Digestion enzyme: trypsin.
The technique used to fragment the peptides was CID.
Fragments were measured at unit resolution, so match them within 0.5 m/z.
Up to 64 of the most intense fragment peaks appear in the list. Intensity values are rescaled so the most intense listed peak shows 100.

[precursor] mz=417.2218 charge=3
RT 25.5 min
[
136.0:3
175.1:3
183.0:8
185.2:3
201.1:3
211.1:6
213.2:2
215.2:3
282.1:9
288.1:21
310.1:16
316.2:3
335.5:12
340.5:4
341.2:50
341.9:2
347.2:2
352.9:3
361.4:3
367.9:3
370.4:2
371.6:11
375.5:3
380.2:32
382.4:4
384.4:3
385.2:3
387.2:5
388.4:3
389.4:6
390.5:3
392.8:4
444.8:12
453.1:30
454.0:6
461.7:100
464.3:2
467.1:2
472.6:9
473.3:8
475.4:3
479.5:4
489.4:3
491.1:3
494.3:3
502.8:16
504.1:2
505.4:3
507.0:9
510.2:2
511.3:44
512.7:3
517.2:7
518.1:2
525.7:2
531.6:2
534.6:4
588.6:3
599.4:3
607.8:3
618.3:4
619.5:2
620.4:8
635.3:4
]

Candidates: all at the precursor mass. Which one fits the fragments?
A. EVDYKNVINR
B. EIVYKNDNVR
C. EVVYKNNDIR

EVVYKNNDIR, candidate C.

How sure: near certain, 99%
Peak labels:
* 175.1 = y1
* 288.1 = y2
* 517.2 = y4
* 380.2 = y6++
* 461.7 = y7++
* 511.3 = y8++
* 341.2 = y8+++
* 310.1 = b5++ or b3-H2O
* 136.0 = Y immonium
* 518.1 = y4 isotope